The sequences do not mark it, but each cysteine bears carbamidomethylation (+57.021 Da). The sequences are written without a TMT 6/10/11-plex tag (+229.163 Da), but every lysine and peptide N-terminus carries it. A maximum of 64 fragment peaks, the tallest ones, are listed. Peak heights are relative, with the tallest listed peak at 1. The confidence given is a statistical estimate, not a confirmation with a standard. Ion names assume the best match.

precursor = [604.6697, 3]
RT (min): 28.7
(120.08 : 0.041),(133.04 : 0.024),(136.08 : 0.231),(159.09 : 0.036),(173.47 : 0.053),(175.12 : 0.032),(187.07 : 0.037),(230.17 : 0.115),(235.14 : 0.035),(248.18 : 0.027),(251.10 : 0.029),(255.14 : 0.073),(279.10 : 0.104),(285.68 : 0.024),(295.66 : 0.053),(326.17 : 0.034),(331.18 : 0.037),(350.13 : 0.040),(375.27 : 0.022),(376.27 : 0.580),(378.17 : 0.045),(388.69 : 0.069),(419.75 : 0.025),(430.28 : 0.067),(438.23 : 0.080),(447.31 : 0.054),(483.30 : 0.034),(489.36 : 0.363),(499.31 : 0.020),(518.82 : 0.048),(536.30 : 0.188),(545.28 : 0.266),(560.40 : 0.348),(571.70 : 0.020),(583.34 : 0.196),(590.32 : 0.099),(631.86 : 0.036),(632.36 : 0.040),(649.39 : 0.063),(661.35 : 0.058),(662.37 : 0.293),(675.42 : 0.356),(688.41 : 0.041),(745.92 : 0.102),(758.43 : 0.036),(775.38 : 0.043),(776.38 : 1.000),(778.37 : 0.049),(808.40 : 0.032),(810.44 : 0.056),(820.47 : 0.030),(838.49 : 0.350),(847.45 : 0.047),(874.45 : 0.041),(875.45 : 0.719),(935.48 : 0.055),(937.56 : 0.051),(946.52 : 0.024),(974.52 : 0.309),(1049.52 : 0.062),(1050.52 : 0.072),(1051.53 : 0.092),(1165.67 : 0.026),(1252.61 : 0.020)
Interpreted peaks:
376.27: y1 +K
489.36: y2 +I
560.40: y3 +A
675.42: y4 +N[Deamidated]
838.49: y5 +Y
419.75: y5++
937.56: y6 +V
518.82: y7++ +V
430.28: b2 +SI
590.32: b3 +C
661.35: b4 +A
776.38: b5 +D
875.45: b6 +V
974.52: b7 +V
1252.61: b9 +YN[Deamidated]
847.45: a6
946.52: a7
187.07: internal AD
251.10: internal YN[Deamidated]-CO
279.10: internal YN[Deamidated]
350.13: internal YN[Deamidated]A
378.17: internal VYN[Deamidated]
133.04: immonium C(cam)
136.08: immonium Y
230.17: tag ion
Sequence: SICADVVYN[Deamidated]AIK (prob. 99%)
Mods: deamidation on N9
Elemental formula: C75[13C]8H136N16[15N]2O24S
Explained intensity: 66%
Backbone bonds with an ion: 10 of 11
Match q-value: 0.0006
Source protein: NAD(P)H-dependent D-xylose reductase-like protein (CTHT_0056950, G0SCE7)
Location: 29-40
Taxon: Chaetomium thermophilum
Order taken from the database: S1-I2

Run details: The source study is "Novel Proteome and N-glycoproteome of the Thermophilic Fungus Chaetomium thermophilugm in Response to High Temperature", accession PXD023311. organism=Thermochaetoides thermophila. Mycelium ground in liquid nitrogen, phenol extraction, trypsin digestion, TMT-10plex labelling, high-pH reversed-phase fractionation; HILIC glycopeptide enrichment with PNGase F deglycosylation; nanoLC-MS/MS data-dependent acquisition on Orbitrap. enzyme=trypsin. Run on Q Exactive Plus, fragmented with HCD.